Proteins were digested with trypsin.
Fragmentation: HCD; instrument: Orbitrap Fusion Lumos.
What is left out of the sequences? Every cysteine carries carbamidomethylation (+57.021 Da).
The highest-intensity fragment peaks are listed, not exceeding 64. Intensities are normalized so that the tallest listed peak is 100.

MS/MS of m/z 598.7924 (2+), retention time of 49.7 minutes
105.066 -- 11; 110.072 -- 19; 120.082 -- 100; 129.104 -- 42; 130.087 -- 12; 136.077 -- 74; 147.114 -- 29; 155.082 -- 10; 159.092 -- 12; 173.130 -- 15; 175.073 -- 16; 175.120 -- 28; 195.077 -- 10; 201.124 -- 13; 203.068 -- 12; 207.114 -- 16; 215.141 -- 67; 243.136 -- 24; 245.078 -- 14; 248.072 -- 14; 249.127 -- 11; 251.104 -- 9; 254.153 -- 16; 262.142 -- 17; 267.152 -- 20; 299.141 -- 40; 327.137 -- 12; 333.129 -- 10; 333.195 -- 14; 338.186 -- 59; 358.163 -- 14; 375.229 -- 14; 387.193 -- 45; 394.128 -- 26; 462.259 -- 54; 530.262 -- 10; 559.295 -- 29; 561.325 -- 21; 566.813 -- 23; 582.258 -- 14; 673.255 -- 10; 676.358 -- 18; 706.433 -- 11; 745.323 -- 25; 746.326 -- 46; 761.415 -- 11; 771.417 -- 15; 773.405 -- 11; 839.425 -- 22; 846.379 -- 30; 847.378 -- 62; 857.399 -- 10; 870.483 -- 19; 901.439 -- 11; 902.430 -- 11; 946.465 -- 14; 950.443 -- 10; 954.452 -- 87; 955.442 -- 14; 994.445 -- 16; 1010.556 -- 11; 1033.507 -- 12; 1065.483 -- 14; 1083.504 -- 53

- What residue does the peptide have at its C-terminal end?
  Residue: lysine (K).

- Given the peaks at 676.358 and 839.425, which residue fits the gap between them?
  Observed difference: 163.067. Matching residue: tyrosine (Y). Residue mass: 163.063.

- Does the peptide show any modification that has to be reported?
  Yes - deamidation on Q2.

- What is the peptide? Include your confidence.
  IQ[+0.9840]DYDVSLDK (99%)

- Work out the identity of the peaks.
  y8 (954.452), immonium Y (136.077), a2 (215.141), y4 (462.259), y9 (1083.504), y1-18 (129.104), y1 (147.114), DYD internal (394.128), b2 (243.136), y7 (839.425), y5 (561.325), y6 (676.358), y2 (262.142), y3 (375.229), b3 (358.163), y9-18 (1065.483), y1-17 (130.087)

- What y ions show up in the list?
  y1, y2, y3, y4, y5, y6, y7, y8 and y9.

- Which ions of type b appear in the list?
  b2 and b3.

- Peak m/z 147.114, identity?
  m/z 147.114 is due to y1, that is, the last residue (K), charge 1+.

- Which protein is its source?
  Ubiquitin carboxyl-terminal hydrolase 7 (USP7, Q93009), residues 746 to 755.